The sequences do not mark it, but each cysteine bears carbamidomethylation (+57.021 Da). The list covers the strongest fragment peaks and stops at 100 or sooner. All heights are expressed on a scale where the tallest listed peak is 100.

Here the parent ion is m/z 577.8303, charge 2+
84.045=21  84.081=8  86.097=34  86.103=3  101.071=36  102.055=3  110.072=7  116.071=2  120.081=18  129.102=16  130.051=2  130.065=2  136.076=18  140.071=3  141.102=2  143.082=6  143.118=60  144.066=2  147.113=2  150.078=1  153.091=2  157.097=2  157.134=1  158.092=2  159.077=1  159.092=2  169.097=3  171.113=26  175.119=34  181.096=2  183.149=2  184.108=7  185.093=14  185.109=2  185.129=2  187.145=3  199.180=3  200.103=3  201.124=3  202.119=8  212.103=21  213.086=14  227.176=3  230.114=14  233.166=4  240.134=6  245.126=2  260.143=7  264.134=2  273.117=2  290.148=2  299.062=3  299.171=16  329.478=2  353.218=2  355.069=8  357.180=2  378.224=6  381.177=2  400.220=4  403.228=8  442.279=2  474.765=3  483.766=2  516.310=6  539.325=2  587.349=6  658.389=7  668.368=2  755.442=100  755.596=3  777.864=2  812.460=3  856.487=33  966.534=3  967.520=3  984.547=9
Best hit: AVQTPAALLDR - almost certain, 99%
Calculated monoisotopic mass: 1153.6455 Da | Precursor mass error: +0.5 ppm | Intensity explained: 72% | Bonds covered: 9 of 10 | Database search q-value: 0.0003 | From protein: Importin N-terminal domain-containing protein (BJF96_g8420, A0AA44WC47) | Taxon: Verticillium dahliae | Precursor neutral mass: 1153.646 Da
Assignments:
175.119,y1 +R
290.148,y2 +D
403.228,y3 +L
516.310,y4 +L
587.349,y5 +A
658.389,y6 +A
755.442,y7 +P
378.224,y7++
856.487,y8 +T
984.547,y9 +Q
171.113,b2 +AV
299.171,b3 +Q
400.220,b4 +T
158.092,y1-NH3
273.117,y2-NH3
966.534,y9-H2O
967.520,y9-NH3
483.766,y9-H2O++
143.118,a2
141.102,int. PA-CO
143.082,int. AA
157.134,int. AL-CO
169.097,int. PA
185.129,int. AL
199.180,int. LL-CO
202.119,int. QT-CO
212.103,int. QT-H2O
227.176,int. LL
230.114,int. QT
240.134,int. PAA
353.218,int. PAAL
84.045,Imm-Q-NH3
86.097,Imm-L/I
101.071,Imm-Q

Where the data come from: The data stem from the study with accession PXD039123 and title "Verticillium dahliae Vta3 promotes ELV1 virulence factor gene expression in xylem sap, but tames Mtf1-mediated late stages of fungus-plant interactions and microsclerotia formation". The biological source of the sample is Verticillium dahliae JR2. Experimental condition: strain: JR2; material: mycelium; medium: potato dextrose medium; time: 5 days growth; extract: GFP-Trap pull-down eluate. Digest: trypsin. The instrument used was Q Exactive HF. These are deconvoluted peaks, so an ion of higher charge, the precursor included, can appear at its 1+ m/z.